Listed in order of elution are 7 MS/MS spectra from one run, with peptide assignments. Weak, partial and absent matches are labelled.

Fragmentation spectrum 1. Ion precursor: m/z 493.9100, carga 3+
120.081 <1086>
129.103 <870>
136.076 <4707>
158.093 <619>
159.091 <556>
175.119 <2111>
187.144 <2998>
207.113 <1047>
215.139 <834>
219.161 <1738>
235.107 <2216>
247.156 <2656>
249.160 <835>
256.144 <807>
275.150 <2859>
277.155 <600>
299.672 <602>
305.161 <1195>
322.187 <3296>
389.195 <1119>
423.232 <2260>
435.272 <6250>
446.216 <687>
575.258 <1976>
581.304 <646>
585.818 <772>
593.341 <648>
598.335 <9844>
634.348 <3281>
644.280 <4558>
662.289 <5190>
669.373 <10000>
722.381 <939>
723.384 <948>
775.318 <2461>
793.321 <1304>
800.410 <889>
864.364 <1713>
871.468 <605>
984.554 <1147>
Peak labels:
120.081 → Imm-F
136.076 → Imm-Y
158.093 → y(1)-17
175.119 → y(1)
207.113 → internal-AY-28
235.107 → internal-AY
249.160 → internal-YL-28
275.150 → b(2)-18
277.155 → internal-YL
299.672 → y(4)^2
305.161 → y(2)-17
322.187 → y(2)
389.195 → b(3)-18
435.272 → y(3)
446.216 → b(4)-18
575.258 → b(5)-18
581.304 → y(4)-17
598.335 → y(4)
662.289 → b(6)-18
669.373 → y(5)
800.410 → y(6)
864.364 → b(8)-18
Candidate: (ac)-IHNGESMAYLFR
Assignment confidence: high, 99%
Theoretical neutral mass: 1478.6976 Da
Mass error: +7.1 ppm
Precursor neutral mass: 1478.708 Da

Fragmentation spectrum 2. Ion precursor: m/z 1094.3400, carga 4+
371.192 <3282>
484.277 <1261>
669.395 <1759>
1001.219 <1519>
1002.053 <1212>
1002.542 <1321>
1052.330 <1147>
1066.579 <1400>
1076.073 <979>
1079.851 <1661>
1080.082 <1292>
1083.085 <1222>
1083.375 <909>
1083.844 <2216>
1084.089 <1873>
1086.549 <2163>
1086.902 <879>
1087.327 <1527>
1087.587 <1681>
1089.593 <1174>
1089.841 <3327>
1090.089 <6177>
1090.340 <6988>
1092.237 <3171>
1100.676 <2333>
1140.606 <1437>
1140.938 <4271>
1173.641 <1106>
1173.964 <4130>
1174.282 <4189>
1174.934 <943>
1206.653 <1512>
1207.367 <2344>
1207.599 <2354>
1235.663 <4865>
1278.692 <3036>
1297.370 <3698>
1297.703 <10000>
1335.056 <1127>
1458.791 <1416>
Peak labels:
371.192 → b(4)
484.277 → b(5)
669.395 → b(7)
1089.841 → prec-18^4
1090.089 → prec-17^4
1090.340 → prec-17^4 iso1
1092.237 → b(30)^3
1100.676 → y(9)
1140.938 → y(29)^3
1173.964 → y(30)^3
1278.692 → y(33)^3
1297.703 → y(34)^3
1458.791 → prec^3
Candidate: LGAELGKSVVYQETN(deam)GETRVEIKESVRGQDIFIIQTIPR
Assignment confidence: low, 45%
Alternatives: LGAELGKSVVYQ(deam)ETNGETRVEIKESVRGQDIFIIQTIPR (very low, 5%)
The peaks do not settle the modification site.
Precursor neutral mass: 4373.331 Da

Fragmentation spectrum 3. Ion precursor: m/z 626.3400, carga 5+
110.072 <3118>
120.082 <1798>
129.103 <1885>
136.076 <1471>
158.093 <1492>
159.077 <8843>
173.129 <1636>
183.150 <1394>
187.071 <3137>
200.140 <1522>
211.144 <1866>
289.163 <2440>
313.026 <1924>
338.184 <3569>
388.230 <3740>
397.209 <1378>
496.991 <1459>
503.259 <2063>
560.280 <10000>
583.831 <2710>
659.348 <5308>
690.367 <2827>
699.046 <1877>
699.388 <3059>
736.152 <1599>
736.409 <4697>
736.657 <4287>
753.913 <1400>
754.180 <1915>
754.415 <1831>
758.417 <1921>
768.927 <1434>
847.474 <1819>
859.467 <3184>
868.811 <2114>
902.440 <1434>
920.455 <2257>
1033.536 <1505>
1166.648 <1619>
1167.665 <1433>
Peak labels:
110.072 → Imm-H
158.093 → y(1)-17
159.077 → a(2)
183.150 → internal-LP-28
187.071 → b(2)
200.140 → internal-AK
211.144 → internal-LP
289.163 → y(3)
338.184 → internal-TVH
388.230 → y(4)
397.209 → internal-PGLE
503.259 → y(5)
560.280 → y(6)
583.831 → y(12)^2
659.348 → y(7)
699.046 → y(20)^3
758.417 → y(8)
859.467 → y(9)
868.811 → y(25)^3
902.440 → b(9)-18
920.455 → b(9)
1033.536 → b(10)
1166.648 → y(12)
Candidate: N(deam)ATVHPGLELPLMMAKEKPPITVVGDVGGR
Assignment confidence: fairly high, 90%
Theoretical neutral mass: 3126.6570 Da
Mass error: +2.1 ppm
Precursor neutral mass: 3126.664 Da

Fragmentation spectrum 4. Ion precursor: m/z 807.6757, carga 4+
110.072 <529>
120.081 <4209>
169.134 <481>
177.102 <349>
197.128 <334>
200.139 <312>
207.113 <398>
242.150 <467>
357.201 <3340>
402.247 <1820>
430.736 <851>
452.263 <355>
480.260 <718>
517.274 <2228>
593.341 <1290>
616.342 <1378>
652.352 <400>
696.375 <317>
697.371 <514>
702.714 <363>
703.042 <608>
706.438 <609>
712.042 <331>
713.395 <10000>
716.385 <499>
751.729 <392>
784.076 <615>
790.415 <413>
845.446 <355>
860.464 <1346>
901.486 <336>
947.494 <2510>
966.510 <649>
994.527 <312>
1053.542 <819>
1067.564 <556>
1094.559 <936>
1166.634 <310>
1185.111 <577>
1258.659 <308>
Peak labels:
110.072 → Imm-H
120.081 → Imm-F
169.134 → internal-PV-28
197.128 → internal-PV
242.150 → b(3)
357.201 → y(6)^2
402.247 → y(3)
430.736 → y(7)^2
452.263 → a(5)
480.260 → b(5)
517.274 → y(4)
593.341 → b(6)
616.342 → y(5)
652.352 → b(12)^2
696.375 → y(6)-17
712.042 → b(19)^3
713.395 → y(6)
860.464 → y(7)
901.486 → b(16)^2
947.494 → y(8)
1053.542 → b(10)
1067.564 → b(19)^2
1094.559 → y(9)
1166.634 → b(11)
Candidate: AGLTHIITMDLHQKEIQGFFSFPVDNLR
Assignment confidence: high, 99%
Theoretical neutral mass: 3226.6597 Da
Mass error: +4.3 ppm
Precursor neutral mass: 3226.674 Da

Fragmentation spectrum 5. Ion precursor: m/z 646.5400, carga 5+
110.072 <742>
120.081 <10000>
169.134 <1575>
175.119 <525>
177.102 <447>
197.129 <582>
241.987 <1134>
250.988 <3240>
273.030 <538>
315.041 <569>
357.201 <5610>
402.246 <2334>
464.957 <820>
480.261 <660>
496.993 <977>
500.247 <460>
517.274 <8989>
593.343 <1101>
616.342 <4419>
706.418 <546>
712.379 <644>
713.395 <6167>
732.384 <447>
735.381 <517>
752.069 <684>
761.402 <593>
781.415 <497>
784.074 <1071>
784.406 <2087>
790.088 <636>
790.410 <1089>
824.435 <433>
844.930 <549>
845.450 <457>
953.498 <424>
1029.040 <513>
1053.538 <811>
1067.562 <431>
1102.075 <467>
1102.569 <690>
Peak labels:
110.072 → Imm-H
120.081 → Imm-F
169.134 → internal-PV-28
175.119 → y(1)
197.129 → internal-PV
357.201 → y(6)^2
402.246 → y(3)
480.261 → b(5)
500.247 → y(4)-17
517.274 → y(4)
593.343 → b(6)
616.342 → y(5)
706.418 → b(7)
713.395 → y(6)
761.402 → y(13)-18^2
1053.538 → b(10)
1067.562 → b(19)^2
Candidate: AGLTHIITMDLHQKEIQGFFSFPVDNLR at M+1
Assignment confidence: fairly high, 85%
Theoretical neutral mass: 3226.6597 Da
Precursor neutral mass: 3227.664 Da (M+1 peak)

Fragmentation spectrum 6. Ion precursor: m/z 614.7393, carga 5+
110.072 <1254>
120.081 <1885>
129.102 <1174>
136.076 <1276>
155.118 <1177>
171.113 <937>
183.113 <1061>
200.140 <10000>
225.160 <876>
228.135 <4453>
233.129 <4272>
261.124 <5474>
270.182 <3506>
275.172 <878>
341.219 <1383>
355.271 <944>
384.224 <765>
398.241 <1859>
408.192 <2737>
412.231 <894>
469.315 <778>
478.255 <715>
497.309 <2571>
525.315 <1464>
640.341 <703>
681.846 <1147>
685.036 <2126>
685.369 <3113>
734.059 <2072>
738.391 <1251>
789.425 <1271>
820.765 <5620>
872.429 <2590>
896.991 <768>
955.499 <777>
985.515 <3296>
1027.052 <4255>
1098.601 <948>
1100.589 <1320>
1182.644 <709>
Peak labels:
120.081 → Imm-F
129.102 → y(1)-18
136.076 → Imm-Y
171.113 → internal-IG
200.140 → a(2)
228.135 → b(2)
233.129 → internal-PY-28
261.124 → internal-PY
270.182 → internal-IGV
341.219 → b(3)
398.241 → b(4)
412.231 → y(10)^3
497.309 → b(5)
685.036 → y(17)^3
685.369 → y(17)^3 iso1
734.059 → y(18)^3
738.391 → b(13)-17^2
789.425 → y(13)^2
820.765 → y(20)^3
896.991 → y(15)^2
1027.052 → y(17)^2
1100.589 → y(18)^2
Candidate: NIIGVIPYFPYSKQSKMRKRGSIVC(cam)K
Assignment confidence: fairly high, 90%
Theoretical neutral mass: 3068.6780 Da
Mass error: -5.8 ppm
Precursor neutral mass: 3068.660 Da

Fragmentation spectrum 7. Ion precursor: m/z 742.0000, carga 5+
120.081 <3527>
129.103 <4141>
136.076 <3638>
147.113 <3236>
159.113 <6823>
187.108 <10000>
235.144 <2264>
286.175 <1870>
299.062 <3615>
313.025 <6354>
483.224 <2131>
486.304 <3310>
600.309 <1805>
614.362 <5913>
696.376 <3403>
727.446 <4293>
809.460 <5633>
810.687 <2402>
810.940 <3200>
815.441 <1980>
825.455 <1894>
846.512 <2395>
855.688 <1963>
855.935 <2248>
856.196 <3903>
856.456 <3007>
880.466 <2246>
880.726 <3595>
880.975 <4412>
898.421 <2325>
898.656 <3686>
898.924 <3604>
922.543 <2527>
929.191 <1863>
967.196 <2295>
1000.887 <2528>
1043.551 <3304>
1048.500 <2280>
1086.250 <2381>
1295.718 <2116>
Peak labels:
120.081 → Imm-F
136.076 → Imm-Y
159.113 → a(2)
187.108 → b(2)
235.144 → y(4)-17^2
286.175 → b(3)
486.304 → y(4)
614.362 → y(5)
727.446 → y(6)
1043.551 → y(27)^3
1086.250 → y(28)^3
Candidate: SVVYQETNGETRVEIKESVRGQDIFIIQTIPR at M+1
Assignment confidence: low, 40%
Alternatives: SVVYQETN(deam)GETRVEIKESVRGQDIFIIQTIPR (very low, 15%)
The extra dalton could be deamidation or an isotope peak.
Precursor neutral mass: 3704.964 Da (M+1 peak)

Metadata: Source organism: Homo sapiens. Proteolytic enzyme: trypsin. Ion dissociation was performed by HCD.